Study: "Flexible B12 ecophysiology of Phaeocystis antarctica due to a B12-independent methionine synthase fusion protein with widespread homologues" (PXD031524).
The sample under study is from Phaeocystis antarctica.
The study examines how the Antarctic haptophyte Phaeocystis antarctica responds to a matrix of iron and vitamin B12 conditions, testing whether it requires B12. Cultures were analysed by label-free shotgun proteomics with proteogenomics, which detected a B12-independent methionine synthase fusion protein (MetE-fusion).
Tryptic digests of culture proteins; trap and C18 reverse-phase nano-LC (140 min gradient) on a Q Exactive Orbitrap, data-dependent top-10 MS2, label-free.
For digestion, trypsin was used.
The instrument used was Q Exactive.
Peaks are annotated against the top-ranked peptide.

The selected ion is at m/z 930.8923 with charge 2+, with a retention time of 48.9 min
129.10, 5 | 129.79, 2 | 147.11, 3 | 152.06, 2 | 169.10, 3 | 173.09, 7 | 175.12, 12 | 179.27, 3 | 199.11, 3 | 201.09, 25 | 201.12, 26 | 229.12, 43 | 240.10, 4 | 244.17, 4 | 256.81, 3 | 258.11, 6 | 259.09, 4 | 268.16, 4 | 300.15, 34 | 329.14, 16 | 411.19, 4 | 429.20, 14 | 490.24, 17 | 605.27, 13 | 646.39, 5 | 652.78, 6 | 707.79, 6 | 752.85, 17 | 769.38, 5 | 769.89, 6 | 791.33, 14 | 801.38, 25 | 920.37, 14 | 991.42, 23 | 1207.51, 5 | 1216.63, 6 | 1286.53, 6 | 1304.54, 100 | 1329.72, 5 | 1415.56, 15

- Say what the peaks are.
  175.12 is y1; 490.24 is y3; 605.27 is y4; 791.33 is y6; 920.37 is y7; 991.42 is y8; 1304.54 is y11; 652.78 is y11++; 229.12 is b2; 300.15 is b3; 429.20 is b4; 1286.53 is y11-H2O; 1415.56 is y12-NH3; 707.79 is y12-H2O++; 411.19 is b4-H2O; 201.12 is a2; 173.09 is int(AE-CO); 199.11 is int(PT); 201.09 is int(AE); 240.10 is int(EQ-H2O); 258.11 is int(EQ); 329.14 is int(AEQ)

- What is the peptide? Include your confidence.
  1. DLAEQPTDAEADDWER | 0.90

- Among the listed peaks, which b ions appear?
  b2, b3 and b4.

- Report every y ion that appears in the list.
  y1, y3, y4, y6, y7, y8 and y11.